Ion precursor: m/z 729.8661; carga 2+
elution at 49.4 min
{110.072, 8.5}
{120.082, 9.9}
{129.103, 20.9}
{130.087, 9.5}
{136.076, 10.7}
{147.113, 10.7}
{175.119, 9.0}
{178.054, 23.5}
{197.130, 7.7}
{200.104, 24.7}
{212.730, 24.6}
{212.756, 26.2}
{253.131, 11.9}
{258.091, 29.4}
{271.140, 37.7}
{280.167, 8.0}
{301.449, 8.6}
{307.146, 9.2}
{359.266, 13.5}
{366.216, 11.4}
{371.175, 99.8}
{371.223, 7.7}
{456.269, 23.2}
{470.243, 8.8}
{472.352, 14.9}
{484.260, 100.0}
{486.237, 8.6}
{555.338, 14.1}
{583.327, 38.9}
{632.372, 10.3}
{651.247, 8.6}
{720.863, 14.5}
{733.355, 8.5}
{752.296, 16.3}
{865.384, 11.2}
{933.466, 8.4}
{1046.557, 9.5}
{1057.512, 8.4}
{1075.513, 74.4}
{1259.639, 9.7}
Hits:
#1 QAALPLLTNDDC(cam)K, near certain, 99%
Modified residues: carbamidomethylation on C12 | Chemical formula: C61H103N17O22S | Calculated mass: 1457.7184 Da | Error: -0.5 ppm | Matched intensity: 34% | Bonds covered: 8 of 12 | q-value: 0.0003 | Order not shown by the fragments: Q1-A2, P5-L6, N9-D11
Peak labels:
1075.513: y9
271.140: b3
200.104: b2
129.103: y1-H2O
752.296: y6
720.863: prec-H2O^2
253.131: b3-H2O
366.216: b4-H2O
865.384: y7
147.113: y1
1259.639: y11
130.087: y1-NH3
307.146: y2
651.247: y5
1057.512: y9-H2O

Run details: The sample derives from Danio rerio. Sample details: material: gastrointestinal tract. The digesting enzyme was trypsin. Which instrument and fragmentation? Q Exactive HF and HCD.